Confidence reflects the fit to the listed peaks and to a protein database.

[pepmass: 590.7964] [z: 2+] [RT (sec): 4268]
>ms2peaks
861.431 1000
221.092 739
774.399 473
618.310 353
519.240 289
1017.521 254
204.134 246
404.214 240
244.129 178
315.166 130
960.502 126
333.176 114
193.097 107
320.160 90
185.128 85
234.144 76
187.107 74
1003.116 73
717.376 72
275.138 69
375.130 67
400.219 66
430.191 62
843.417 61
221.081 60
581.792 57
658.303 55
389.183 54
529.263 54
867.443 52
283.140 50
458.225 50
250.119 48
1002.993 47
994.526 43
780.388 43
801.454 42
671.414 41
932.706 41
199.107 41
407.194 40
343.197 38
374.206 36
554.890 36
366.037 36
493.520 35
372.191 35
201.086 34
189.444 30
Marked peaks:
187.107,y2-NH3
193.097,a2
201.086,internal AE
204.134,y2
221.092,b2
244.129,internal GVS
315.166,y3-H2O
320.160,b3
333.176,y3
343.197,internal VSGV
389.183,b4-H2O
404.214,y4
407.194,b4
519.240,y5
581.792,prec-H2O++
618.310,y6
717.376,y7
774.399,y8
843.417,y9-H2O
861.431,y9
960.502,y10
1017.521,y11
Assignment: YGVSGVVDAEGK (prob. 99%)
PTMs: none
Calculated mass: 1179.5772 Da
Precursor error: +0.9 ppm
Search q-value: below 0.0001
Source protein: Carbohydrate isomerase, KpsF/GutQ family (CT0270, Q8KFQ2)
Protein positions: 208-219
Precursor neutral mass: 1179.578 Da

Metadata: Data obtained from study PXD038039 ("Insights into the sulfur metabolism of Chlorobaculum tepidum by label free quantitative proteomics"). Biological source: Chlorobaculum tepidum TLS. Recorded for this sample: material: whole cell lysate; time: 40 hours post incubation. Proteolytic enzyme: trypsin. Fragmentation technique: HCD.